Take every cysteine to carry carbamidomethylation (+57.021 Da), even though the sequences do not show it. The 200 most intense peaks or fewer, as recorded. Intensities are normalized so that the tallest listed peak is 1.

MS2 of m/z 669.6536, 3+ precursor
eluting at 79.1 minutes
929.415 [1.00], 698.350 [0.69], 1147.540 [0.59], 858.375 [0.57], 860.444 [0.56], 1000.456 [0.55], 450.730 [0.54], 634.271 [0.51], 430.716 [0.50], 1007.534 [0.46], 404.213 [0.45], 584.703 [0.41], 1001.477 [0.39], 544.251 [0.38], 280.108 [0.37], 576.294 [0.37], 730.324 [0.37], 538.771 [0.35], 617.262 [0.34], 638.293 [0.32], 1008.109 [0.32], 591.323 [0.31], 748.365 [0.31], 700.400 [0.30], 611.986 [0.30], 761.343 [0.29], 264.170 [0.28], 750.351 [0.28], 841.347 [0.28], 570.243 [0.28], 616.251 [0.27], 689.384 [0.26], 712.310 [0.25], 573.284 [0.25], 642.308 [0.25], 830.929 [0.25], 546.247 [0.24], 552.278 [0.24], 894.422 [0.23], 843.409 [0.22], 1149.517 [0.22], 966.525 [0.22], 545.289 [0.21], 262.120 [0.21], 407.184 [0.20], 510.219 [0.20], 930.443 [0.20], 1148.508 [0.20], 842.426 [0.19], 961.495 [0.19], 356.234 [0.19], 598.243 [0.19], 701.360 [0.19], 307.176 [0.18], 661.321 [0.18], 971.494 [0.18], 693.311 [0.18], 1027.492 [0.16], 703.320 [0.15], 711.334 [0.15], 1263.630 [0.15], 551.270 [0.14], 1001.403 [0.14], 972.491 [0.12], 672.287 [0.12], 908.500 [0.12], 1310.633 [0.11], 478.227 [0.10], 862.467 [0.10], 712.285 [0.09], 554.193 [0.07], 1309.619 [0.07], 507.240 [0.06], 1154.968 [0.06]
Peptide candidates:
1. SSETTQLLFAACFFQEK: 90%
Formula: C90H135N21O29S; Calculated monoisotopic mass: 2005.9455 Da; Protein: WGR domain-containing protein, predicted DNA-binding domain in MolR (SAMN05444388_102266, A0A1M5IV17); Location: 888-904
Assigned peaks: y(3) 404.213 | b(6)-H2O 616.251 | b(6) 634.271 | y(5) 698.350 | b(7)-NH3 730.324 | y(6)-NH3 841.347 | b(8)-H2O 842.426 | b(8)-NH3 843.409 | y(6) 858.375 | b(8) 860.444 | y(7) 929.415 | y(8) 1000.456 | y(9) 1147.540 | b(12) 1309.619

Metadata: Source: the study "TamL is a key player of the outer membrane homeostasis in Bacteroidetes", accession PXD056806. Sample source (organism): Flavobacterium johnsoniae. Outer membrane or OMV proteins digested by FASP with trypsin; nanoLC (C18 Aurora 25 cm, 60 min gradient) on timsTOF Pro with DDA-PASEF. Experimental condition: medium: CYE medium. Protein cleavage by trypsin. Instrument of acquisition: timsTOF Pro.